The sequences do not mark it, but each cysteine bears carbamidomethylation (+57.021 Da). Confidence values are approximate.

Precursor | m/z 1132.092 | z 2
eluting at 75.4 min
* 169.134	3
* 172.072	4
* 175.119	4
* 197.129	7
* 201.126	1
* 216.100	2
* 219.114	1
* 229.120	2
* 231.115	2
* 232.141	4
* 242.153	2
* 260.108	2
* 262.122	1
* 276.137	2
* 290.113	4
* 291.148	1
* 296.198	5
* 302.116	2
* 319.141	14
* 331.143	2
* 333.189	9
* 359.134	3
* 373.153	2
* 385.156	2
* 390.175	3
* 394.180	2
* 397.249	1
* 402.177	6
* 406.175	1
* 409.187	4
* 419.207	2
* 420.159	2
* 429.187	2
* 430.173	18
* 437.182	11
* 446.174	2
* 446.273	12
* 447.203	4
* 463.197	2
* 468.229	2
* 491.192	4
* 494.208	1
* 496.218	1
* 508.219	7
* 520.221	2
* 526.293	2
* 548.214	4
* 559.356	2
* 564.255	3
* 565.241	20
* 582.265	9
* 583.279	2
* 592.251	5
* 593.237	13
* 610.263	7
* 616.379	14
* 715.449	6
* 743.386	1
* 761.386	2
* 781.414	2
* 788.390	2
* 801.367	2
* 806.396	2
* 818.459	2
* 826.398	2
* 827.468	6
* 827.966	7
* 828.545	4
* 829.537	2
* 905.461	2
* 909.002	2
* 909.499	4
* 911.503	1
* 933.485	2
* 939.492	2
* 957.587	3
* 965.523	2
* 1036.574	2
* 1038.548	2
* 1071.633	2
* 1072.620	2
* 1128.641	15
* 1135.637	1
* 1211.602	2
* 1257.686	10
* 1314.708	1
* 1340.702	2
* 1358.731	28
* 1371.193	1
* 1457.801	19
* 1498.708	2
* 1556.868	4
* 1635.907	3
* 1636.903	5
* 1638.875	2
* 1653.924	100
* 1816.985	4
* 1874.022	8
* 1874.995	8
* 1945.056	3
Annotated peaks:
- 175.119: y1 +R
- 232.141: y2 +G
- 333.189: y3 +T
- 446.273: y4 +I
- 559.356: y5 +I
- 616.379: y6 +G
- 715.449: y7 +V
- 1128.641: y11
- 1257.686: y12 +E
- 1358.731: y13 +T
- 1457.801: y14 +V
- 1556.868: y15 +V
- 1653.924: y16 +P
- 827.468: y16^2
- 1816.985: y17 +Y
- 909.002: y17^2
- 1874.022: y18 +G
- 1945.056: y19 +A
- 172.072: b2 +NG
- 319.141: b3 +F
- 390.175: b4 +A
- 447.203: b5 +G
- 610.263: b6 +Y
- 905.461: b9 +PVV
- 1635.907: y16-18
- 1636.903: y16-17
- 818.459: y16-18^2
- 302.116: b3-17
- 373.153: b4-17
- 429.187: b5-18
- 430.173: b5-17
- 592.251: b6-18
- 593.237: b6-17
- 291.148: a3
- 419.207: a5
- 582.265: a6
- 169.134: internal-PV-28
- 197.129: internal-PV
- 201.126: internal-VT
- 219.114: internal-FA
- 276.137: internal-GFA
- 296.198: internal-PVV
- 397.249: internal-PVVT
- 526.293: internal-PVVTE
- 583.279: a6 M+1
- 827.966: y16^2 M+1
- 909.499: y17^2 M+1
- 1874.995: y18 M+1
Leading candidate: NGFAGYPVVTEGNELVGIITGR
Assignment confidence: confident, 99%
Modified residues: none
Intensity explained: 73%
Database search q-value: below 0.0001
Source protein: Inosine-5'-monophosphate dehydrogenase (guaB, A0A6L9JFE6)
Neutral mass: 2262.169 Da

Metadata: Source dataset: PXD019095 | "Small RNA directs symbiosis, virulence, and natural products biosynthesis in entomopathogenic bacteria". Species: Photorhabdus laumondii. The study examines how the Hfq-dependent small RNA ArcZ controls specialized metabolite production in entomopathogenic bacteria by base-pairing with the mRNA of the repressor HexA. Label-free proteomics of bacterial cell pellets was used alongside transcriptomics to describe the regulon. Digest: trypsin. These spectra were measured on Q Exactive.